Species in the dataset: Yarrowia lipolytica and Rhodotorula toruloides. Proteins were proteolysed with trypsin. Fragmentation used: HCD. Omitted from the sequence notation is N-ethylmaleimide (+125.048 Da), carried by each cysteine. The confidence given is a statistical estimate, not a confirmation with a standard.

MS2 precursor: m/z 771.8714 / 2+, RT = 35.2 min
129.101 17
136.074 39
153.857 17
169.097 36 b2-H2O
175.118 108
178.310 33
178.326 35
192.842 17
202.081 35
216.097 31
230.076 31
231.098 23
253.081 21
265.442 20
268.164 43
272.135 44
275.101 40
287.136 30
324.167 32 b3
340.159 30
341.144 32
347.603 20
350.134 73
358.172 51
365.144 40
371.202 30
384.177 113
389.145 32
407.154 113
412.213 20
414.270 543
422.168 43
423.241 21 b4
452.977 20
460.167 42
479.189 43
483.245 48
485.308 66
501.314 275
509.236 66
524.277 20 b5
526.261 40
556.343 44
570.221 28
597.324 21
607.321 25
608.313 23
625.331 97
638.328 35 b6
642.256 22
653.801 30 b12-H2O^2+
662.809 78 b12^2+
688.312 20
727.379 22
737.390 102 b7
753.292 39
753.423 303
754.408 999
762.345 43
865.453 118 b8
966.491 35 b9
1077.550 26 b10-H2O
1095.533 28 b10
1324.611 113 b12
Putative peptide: SVHVTNVQTENDIS, probability 90%
Modifications: none; Elemental formula: C63H103N19O26; Calculated monoisotopic mass: 1541.7322 Da; Precursor error: -2.5 ppm; Intensity explained: 14%; Bond coverage: 9 of 13; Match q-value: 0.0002; Order taken from the database: S1-H3, N11-D12, I13-S14